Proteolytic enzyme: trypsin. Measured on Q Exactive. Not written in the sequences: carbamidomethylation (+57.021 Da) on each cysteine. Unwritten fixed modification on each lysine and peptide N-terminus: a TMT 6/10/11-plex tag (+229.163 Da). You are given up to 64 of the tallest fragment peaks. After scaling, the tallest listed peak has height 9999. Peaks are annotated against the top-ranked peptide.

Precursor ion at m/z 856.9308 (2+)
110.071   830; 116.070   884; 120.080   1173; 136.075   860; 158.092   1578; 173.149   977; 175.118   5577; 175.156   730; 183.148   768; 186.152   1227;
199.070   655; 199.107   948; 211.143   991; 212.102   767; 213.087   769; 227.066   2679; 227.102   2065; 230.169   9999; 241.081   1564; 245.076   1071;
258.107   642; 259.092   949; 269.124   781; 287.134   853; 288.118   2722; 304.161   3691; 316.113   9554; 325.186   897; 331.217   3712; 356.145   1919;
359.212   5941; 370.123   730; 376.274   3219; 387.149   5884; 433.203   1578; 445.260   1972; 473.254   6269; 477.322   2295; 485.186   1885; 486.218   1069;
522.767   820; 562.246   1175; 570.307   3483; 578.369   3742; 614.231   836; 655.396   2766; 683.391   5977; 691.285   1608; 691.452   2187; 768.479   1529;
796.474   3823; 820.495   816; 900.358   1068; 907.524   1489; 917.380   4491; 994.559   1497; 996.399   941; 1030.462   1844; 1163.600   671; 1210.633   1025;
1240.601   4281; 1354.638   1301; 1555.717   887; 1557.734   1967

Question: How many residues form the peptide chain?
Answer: The peptide has 12 residues.

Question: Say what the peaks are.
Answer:
mz,ion
158.092,y1-NH3
175.118,y1
183.148,internal PL-CO
199.107,internal PE-CO
211.143,internal PL
212.102,internal NP
227.102,internal PE
230.169,whole tag
241.081,internal EE-H2O
259.092,internal EE
287.134,y2-NH3
304.161,y2
325.186,internal NPL
331.217,a1
356.145,internal PEE
359.212,b1
433.203,y3
445.260,a2
473.254,b2
485.186,internal PEEE
562.246,y4
570.307,b3
614.231,internal PEEEE
655.396,a4
683.391,b4
691.285,y5
768.479,a5
796.474,b5
900.358,y7-NH3
917.380,y7
1030.462,y8
1240.601,y10
1354.638,y11

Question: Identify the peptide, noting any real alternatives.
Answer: ENPLLPEEEEQ(+0.98)R (high, 99%)